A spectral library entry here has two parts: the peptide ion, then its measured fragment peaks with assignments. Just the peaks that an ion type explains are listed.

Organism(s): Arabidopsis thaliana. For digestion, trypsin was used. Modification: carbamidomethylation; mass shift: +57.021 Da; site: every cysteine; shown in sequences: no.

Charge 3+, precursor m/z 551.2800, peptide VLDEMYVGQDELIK
* 147.113;13 = y1
* 185.165;11 = a2
* 229.118;4 = LD internal
* 243.136;4 = EL internal
* 245.078;20 = DE internal
* 260.198;13 = y2
* 328.188;8 = b3
* 358.162;14 = LDE internal
* 373.283;9 = y3
* 376.119;19 = DEM internal
* 393.204;5 = y7-NH3(2+)
* 430.162;8 = GQDE internal
* 457.233;10 = b4
* 539.183;7 = DEMY internal
* 588.273;16 = b5
* 617.355;16 = y5
* 745.413;12 = y6
* 751.337;21 = b6
* 802.434;100 = y7
* 901.503;20 = y8
* 1064.569;11 = y9
Conf.: 0.99